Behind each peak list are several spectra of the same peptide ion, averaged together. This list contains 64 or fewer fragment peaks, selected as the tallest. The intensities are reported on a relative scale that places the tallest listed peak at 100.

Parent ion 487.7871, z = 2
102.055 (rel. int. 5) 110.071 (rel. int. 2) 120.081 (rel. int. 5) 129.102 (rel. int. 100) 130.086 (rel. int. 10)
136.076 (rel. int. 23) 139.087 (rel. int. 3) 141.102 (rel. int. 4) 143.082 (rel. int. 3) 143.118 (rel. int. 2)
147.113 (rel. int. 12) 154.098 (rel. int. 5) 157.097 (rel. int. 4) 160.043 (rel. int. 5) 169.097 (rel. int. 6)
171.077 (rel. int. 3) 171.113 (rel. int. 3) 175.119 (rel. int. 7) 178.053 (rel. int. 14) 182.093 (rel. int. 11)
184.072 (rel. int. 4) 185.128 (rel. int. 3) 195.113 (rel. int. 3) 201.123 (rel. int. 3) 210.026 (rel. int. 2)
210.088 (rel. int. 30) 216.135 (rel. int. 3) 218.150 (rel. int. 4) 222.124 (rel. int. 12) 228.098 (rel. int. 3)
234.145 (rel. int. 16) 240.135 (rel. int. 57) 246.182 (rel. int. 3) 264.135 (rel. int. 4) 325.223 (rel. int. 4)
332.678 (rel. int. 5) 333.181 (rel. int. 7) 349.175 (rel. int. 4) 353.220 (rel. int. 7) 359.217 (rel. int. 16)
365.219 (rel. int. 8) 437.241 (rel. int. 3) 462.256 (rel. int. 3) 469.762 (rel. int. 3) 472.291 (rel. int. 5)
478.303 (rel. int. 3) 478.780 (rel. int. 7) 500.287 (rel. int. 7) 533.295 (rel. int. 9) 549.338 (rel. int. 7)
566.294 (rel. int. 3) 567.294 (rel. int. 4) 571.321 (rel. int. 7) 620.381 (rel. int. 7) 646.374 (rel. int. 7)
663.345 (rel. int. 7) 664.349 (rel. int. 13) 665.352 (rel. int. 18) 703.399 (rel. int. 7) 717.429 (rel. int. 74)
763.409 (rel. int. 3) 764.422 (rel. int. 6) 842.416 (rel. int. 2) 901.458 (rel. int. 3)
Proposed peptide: EKPAALFAK (confidence 0.99)
Modified residues: none | Elemental formula: C46H75N11O12 | Bond coverage: 7 of 8 | Order taken from the database: E1-K2
Fragment matches:
* 147.113 = y1 +K
* 218.150 = y2 +A
* 365.219 = y3 +F
* 478.303 = y4 +L
* 549.338 = y5 +A
* 620.381 = y6 +A
* 717.429 = y7 +P
* 359.217 = y7++
* 129.102 = y1-H2O
* 130.086 = y1-NH3
* 201.123 = y2-NH3
* 240.135 = b2-H2O
* 102.055 = a1
* 478.780 = prec-H2O++
* 353.220 = internal PAAL
* 500.287 = internal PAALF
* 571.321 = internal PAALFA
* 120.081 = imm(F)

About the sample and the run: The material is from Escherichia coli. For these spectra the fragmentation method was HCD.